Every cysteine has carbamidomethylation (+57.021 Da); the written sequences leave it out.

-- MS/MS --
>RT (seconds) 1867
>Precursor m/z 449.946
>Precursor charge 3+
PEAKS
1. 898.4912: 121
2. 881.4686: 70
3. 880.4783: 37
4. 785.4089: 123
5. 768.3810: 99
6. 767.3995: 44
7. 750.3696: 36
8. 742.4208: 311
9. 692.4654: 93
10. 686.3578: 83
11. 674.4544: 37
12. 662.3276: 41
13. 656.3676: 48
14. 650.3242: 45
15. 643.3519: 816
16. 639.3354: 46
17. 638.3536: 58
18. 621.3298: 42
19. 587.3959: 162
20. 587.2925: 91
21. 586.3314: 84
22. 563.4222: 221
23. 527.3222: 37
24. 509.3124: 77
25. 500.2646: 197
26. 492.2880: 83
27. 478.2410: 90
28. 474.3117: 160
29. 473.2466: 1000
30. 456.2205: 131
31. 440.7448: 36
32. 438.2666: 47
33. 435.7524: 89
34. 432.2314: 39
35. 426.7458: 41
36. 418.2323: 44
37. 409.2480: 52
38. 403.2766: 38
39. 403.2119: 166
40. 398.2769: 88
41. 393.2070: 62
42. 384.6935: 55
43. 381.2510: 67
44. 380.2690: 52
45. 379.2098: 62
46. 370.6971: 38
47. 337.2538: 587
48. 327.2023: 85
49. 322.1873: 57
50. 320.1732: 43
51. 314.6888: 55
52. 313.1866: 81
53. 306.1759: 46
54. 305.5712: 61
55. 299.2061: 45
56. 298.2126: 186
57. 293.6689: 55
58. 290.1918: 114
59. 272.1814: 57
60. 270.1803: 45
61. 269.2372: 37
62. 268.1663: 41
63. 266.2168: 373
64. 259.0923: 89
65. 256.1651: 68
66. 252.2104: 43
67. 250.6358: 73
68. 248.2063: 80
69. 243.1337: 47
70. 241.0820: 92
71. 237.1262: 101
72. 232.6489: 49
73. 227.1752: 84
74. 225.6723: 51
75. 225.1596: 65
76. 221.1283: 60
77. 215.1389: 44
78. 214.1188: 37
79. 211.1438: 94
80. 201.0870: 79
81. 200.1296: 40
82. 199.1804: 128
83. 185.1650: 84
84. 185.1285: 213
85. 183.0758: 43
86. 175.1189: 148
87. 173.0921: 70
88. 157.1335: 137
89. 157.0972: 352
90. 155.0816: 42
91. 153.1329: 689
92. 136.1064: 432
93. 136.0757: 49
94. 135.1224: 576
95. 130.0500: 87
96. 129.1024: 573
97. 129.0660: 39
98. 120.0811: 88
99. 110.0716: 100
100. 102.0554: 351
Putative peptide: K[Label:13C(6)]K[Label:13C(6)]EEEELIALK[Label:13C(6)] (0.99)
Modifications: a heavy SILAC label on K1, a heavy SILAC label on K2 and a heavy SILAC label on K11
Share of listed intensity explained: 38%
Cleavages seen: 9 of 10
Precursor neutral mass: 1346.816 Da
Ion assignments:
mz,ion
102.0554,E immonium
135.1224,b2^2+
136.1064,y1-NH3
153.1329,y1
225.6723,y4^2+
248.2063,y2-H2O
252.2104,b2-NH3
266.2168,y2
269.2372,b2
298.2126,int(LIA)
320.1732,b5-NH3^2+
337.2538,y3
380.2690,b3-H2O
381.2510,b3-NH3
384.6935,b6-NH3^2+
393.2070,b6^2+
398.2769,b3
440.7448,b7-H2O^2+
509.3124,b4-H2O
527.3222,b4
563.4222,y5
638.3536,b5-H2O
639.3354,b5-NH3
656.3676,b5
674.4544,y6-H2O
692.4654,y6
767.3995,b6-H2O
768.3810,b6-NH3
785.4089,b6
880.4783,b7-H2O
881.4686,b7-NH3
898.4912,b7

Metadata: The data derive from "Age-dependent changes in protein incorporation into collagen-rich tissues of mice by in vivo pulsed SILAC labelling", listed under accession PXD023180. The biological source of the sample is Mus musculus. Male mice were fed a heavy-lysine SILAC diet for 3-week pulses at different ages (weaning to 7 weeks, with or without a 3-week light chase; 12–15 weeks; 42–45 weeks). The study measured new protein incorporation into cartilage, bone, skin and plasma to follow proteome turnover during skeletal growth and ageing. Bone/cartilage: DTT/IAA, 4 M GuHCl, trypsin; plasma and cryomilled skin: urea/SDS extraction, methanol/chloroform precipitation, trypsin; C18 SPE. Nano-LC (50 cm EASY-Spray, 60 min gradient) on Orbitrap Fusion Lumos or Q Exactive HF. Recorded for this sample: treatment: pulsed SILAC heavy lysine diet. Proteins were cut into peptides with trypsin. Method used for fragmentation: HCD.